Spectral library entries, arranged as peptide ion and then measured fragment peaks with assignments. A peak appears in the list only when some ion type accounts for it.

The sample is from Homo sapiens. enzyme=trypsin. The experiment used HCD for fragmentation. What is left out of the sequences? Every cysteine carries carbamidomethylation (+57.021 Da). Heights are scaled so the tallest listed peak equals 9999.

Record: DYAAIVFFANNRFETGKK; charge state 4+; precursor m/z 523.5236
120.08 -> 9999 imm. F
129.10 -> 2132 y1-H2O
136.08 -> 1611 imm. Y
147.11 -> 690 y1
251.10 -> 5190 a2
256.17 -> 716 AAI internal
279.10 -> 1893 b2
350.14 -> 3298 b3
421.17 -> 2971 b4
534.25 -> 1498 b5
547.29 -> 924 y9++
582.81 -> 5053 y10++
656.34 -> 7489 y11++
729.88 -> 5131 y12++
730.38 -> 6874 y12++ isotope
779.40 -> 3139 y13++
ID confidence: 99%

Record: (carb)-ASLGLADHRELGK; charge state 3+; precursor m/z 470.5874
110.07 -> 2040 imm. H
115.05 -> 4502 b1
129.10 -> 3278 y1-H2O
130.09 -> 1847 y1-NH3
143.12 -> 2063 LG-CO internal
147.11 -> 1771 y1
171.11 -> 1315 LG internal
184.07 -> 1001 b2-H2O
202.08 -> 1871 b2
204.13 -> 1324 y2
258.15 -> 1224 SLG internal
297.16 -> 1041 b3-H2O
370.21 -> 2429 y6++
463.25 -> 2076 y8++
519.79 -> 1472 y9++
539.30 -> 1858 y10-H2O++
548.30 -> 9999 y10++
604.84 -> 3606 y11++
639.35 -> 1103 y12-H2O++
639.86 -> 1132 y12-H2O++ isotope
648.36 -> 4751 y12++
739.42 -> 2883 y6
854.45 -> 1371 y7
925.49 -> 2157 y8
ID confidence: 99%